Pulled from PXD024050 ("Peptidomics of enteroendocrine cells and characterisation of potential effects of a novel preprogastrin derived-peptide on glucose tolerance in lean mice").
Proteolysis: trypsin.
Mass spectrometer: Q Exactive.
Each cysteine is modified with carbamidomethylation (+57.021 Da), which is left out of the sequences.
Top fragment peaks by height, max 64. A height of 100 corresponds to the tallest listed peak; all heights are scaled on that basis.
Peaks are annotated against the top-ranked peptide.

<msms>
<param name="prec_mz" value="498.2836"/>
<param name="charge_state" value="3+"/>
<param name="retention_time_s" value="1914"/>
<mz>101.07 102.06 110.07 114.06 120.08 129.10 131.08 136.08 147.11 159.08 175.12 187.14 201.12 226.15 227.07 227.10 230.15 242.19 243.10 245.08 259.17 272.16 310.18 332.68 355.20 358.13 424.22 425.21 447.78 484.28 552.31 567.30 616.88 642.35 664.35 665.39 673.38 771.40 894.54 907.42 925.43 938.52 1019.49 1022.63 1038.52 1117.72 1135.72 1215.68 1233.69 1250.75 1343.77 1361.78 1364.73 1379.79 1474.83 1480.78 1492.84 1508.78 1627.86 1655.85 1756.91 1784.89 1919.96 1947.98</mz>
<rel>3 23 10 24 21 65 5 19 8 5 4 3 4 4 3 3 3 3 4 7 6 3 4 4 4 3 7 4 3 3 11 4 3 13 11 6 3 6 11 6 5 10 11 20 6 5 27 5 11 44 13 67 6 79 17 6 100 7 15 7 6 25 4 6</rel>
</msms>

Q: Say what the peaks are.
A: 102.06: imm(E), 114.06: b1, 129.10: y1-18, 136.08: imm(Y), 147.11: y1, 227.07: internal-ED-18, 230.15: internal-KT, 242.19: internal-IK, 243.10: b2, 245.08: internal-ED, 310.18: y2, 358.13: b3, 424.22: y3, 447.78: y7^2, 552.31: y4, 616.88: y10-18^2, 665.39: y5, 894.54: y7, 1022.63: y8, 1117.72: y9-18, 1135.72: y9, 1250.75: y10, 1361.78: y11-18, 1379.79: y11, 1492.84: prec

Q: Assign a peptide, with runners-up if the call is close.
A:
* (ac)-AEDIKTKIKNYK (prob. 99%)

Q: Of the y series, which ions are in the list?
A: y1, y2, y3, y4, y5, y7, y8, y9, y10 and y11.

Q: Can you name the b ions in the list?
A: b1, b2 and b3.

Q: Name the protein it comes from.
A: Cytochrome c oxidase subunit 6B1 (Cox6b1, P56391), residues 2 to 13.